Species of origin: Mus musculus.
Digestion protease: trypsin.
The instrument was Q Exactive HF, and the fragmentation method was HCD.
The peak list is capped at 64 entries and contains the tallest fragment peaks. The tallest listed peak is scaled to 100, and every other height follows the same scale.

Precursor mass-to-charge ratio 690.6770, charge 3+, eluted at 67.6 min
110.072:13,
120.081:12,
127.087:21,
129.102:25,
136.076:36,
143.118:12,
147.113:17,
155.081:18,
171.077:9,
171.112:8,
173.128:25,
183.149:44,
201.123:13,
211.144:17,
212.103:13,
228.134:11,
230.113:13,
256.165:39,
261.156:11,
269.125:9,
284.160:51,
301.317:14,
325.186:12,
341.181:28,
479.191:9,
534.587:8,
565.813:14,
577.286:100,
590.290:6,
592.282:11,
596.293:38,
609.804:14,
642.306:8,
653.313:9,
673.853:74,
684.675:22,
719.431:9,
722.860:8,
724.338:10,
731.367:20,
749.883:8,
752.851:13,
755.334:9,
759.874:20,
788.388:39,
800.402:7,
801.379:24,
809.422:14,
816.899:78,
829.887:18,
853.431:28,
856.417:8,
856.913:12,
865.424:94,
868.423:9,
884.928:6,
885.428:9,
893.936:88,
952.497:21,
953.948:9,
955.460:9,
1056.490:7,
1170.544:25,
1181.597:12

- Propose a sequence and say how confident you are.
  [Acetyl]-AGLGPGGGDSEGGPRPLFCRK
Match confidence: high, 99%

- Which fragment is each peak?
  imm. F 120.08
int(GP-CO) 127.09
y1-H2O 129.10
int(GL-CO) 143.12
y1 147.11
int(GP) 155.08
b2 171.08
int(GL) 171.11
int(PL-CO) 183.15
int(PL) 211.14
int(GPG) 212.10
int(GLG) 228.13
a3 256.17
int(GPGG) 269.13
b3 284.16
int(GLGP) 325.19
b4 341.18
y10(2+) 565.81
y18(3+) 596.29
y12(2+) 673.85
p-H2O(3+) 684.68
y13-NH3(2+) 722.86
y13(2+) 731.37
y14(2+) 759.87
y15(2+) 788.39
y16(2+) 816.90
y17-H2O(2+) 856.42
y17-NH3(2+) 856.91
y17(2+) 865.42
y18-H2O(2+) 884.93
y18-NH3(2+) 885.43
y18(2+) 893.94
b20-NH3(2+) 953.95